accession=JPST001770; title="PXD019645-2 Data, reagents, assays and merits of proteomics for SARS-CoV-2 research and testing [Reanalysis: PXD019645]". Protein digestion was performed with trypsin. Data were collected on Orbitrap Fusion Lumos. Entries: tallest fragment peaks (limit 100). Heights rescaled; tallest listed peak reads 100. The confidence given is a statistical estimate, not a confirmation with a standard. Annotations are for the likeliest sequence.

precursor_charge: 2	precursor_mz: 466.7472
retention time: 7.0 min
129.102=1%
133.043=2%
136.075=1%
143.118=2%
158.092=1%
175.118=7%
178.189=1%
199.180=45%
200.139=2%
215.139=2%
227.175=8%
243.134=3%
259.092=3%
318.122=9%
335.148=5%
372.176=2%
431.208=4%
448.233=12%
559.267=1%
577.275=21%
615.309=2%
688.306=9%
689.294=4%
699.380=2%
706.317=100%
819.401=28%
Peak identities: 175.118: y1 +R | 335.148: y2 +C(+57.02) | 448.233: y3 +I | 577.275: y4 +E | 706.317: y5 +E | 819.401: y6 +I | 227.175: b2 +II | 158.092: y1-NH3 | 318.122: y2-NH3 | 431.208: y3-NH3 | 559.267: y4-H2O | 688.306: y5-H2O | 689.294: y5-NH3 | 199.180: a2 | 215.139: internal-IE-CO | 243.134: internal-IE | 259.092: internal-EE | 372.176: internal-IEE | 133.043: imm(C(cam))
Leading candidate: IIEEIC(+57.02)R, 0.99
Monoisotopic mass: 931.4797 Da; Bond coverage: 6 of 6; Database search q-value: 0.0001; Observed mass: 931.480 Da